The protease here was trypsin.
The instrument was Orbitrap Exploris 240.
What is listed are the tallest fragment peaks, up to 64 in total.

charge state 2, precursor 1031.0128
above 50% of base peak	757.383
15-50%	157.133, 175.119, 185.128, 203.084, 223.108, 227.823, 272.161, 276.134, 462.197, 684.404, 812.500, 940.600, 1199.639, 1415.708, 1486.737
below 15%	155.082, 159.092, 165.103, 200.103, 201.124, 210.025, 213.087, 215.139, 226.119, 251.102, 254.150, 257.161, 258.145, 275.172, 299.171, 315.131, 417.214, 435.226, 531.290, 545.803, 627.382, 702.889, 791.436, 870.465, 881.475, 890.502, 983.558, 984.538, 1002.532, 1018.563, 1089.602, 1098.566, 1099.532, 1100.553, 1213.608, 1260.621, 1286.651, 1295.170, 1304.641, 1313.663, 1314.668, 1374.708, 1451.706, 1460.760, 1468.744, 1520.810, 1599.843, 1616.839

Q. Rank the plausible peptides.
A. FQADIATDTDLIPEGIEGR
Certainty: 99%
Close rivals: none

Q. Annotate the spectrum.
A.
y7 757.383
y14 1486.737
b2 276.134
y13 1415.708
b4 462.197
y1 175.119
y11 1199.639
y9 983.558
b12-18 1286.651
y10 1098.566
y12 1314.668
y5 531.290
y15 1599.843
internal-QAD 315.131
y8 870.465
y14-18 1468.744
b12 1304.641

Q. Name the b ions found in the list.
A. b2, b4 and b12.